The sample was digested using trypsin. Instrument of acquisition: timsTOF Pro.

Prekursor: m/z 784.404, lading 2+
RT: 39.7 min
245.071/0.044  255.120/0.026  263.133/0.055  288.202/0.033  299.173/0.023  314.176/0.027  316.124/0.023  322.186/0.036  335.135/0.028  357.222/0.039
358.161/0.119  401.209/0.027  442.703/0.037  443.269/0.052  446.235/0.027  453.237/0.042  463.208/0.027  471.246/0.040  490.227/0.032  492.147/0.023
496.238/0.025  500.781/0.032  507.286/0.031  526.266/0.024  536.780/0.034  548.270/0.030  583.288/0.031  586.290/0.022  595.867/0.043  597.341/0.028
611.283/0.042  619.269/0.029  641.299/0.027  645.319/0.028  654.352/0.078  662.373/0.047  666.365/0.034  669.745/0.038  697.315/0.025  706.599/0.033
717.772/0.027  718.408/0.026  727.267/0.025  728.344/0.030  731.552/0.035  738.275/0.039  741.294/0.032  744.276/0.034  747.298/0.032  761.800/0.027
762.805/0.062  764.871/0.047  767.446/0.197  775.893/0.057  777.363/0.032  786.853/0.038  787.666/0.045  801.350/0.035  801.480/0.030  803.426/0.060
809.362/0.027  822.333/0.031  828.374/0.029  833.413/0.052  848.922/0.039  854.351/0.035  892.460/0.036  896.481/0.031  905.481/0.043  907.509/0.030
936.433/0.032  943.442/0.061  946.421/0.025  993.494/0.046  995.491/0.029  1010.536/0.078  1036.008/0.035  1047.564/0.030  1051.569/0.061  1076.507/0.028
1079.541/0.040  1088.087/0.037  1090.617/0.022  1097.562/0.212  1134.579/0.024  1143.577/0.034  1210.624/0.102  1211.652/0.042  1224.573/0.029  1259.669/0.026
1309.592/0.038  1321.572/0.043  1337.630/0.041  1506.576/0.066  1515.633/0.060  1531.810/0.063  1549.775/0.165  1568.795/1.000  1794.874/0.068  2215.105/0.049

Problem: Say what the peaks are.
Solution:
y5	597.341
y6 +G	654.352
y7 +I	767.446
y8 +E	896.481
y9 +N	1010.536
y10 +S	1097.562
y11 +I	1210.624
y12^2+ +I	662.373
b3 +EDI	358.161
b4 +I	471.246
b7 +SNE	801.350
y9-17	993.494
y10-18	1079.541
b4-18	453.237
parent-17^2+	775.893
internal-LAH	322.186

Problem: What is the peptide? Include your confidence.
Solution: EDIISNEIGELAHK 99%

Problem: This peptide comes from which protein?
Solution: Proline iminopeptidase (SAMN05444388_109127, A0A1M5S570), residues 251 to 264.